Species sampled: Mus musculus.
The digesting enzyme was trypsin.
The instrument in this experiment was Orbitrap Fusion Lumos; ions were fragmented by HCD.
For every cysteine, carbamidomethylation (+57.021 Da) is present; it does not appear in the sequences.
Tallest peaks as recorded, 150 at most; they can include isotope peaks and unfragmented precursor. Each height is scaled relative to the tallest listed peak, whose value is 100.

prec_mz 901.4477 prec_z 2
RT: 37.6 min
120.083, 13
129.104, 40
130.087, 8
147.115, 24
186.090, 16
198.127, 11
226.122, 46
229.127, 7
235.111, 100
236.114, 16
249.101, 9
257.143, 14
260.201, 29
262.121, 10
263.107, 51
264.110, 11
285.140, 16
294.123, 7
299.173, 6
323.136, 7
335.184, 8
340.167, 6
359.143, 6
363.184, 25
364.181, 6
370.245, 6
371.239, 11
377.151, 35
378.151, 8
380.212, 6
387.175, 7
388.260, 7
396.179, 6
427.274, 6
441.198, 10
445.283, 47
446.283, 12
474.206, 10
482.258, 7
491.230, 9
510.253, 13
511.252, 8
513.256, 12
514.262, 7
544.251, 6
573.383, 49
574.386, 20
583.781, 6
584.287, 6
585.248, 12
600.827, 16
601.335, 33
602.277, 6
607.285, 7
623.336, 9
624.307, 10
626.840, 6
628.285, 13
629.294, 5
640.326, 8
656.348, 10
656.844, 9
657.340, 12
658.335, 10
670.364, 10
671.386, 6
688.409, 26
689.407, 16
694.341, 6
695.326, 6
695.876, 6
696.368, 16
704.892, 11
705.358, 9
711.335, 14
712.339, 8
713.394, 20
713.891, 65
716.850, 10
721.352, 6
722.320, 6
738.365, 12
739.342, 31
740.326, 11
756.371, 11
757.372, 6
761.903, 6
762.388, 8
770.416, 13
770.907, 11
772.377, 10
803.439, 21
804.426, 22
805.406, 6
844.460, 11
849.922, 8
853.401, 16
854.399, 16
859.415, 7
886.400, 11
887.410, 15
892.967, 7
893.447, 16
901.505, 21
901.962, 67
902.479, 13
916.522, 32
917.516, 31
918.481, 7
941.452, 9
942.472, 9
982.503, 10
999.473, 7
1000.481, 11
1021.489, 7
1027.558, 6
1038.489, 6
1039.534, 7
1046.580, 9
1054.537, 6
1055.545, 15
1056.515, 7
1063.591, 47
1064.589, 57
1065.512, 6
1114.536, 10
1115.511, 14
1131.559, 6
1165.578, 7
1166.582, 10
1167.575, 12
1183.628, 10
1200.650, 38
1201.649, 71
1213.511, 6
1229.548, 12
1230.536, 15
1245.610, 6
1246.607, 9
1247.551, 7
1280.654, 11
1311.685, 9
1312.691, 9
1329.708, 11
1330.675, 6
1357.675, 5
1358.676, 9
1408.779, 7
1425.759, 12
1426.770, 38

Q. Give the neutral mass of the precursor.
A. Mass (neutral) 1800.881 Da, computed as (m/z − 1.00728) × 2.

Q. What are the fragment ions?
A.
y_1 147.115
y_2 260.201
y_3 388.260
y_4 445.283
y_5 573.383
y_6 688.409
y_7 803.439
y_8 916.522
y_9 1063.591
y_10 1200.650
y_10²⁺ 600.827
y_12 1425.759
y_12²⁺ 713.394
y_13²⁺ 770.416
b_2 263.107
b_3 377.151
b_4 474.206
b_7 886.400
b_8 999.473
b_10 1229.548
y_1-H2O 129.104
y_1-NH3 130.087
y_3-NH3 371.239
y_4-H2O 427.274
y_6-NH3 671.386
y_9-NH3 1046.580
y_10-NH3 1183.628
y_11-NH3 1311.685
y_11-NH3²⁺ 656.348
y_13-NH3²⁺ 761.903
b_3-H2O 359.143
b_5-NH3 585.248
a_2 235.111
internal GQL 299.173
internal NPQ 340.167
internal PQH 363.184
internal PQHF 510.253
internal HFLD 513.256
internal PQHFL 623.336
internal PQHFLD 738.365
Imm-F 120.083
a_2 iso1 236.114
b_2 iso1 264.110
b_3 iso1 378.151
y_4 iso1 446.283
internal PQHF iso1 511.252
internal HFLD iso1 514.262
y_5 iso1 574.386
y_11-NH3²⁺ iso1 656.844
y_11-NH3²⁺ iso2 657.340
y_6 iso1 689.407
y_9 iso1 1064.589
y_11-NH3 iso1 1312.691

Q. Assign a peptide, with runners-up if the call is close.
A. DFNPQHFLDDKGQLK
Probability: 99%

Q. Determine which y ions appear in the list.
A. y1, y2, y3, y4, y5, y6, y7, y8, y9, y10, y12 and y13.

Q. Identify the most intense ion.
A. m/z 235.111 = a_2; the first 2 residues (DF), charge 1+, minus CO.

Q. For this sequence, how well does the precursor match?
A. Calculated m/z: 901.4470; error: +0.7 ppm.

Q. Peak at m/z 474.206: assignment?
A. Assignment for m/z 474.206: b_4, i.e. the first 4 residues (DFNP), charge 1+.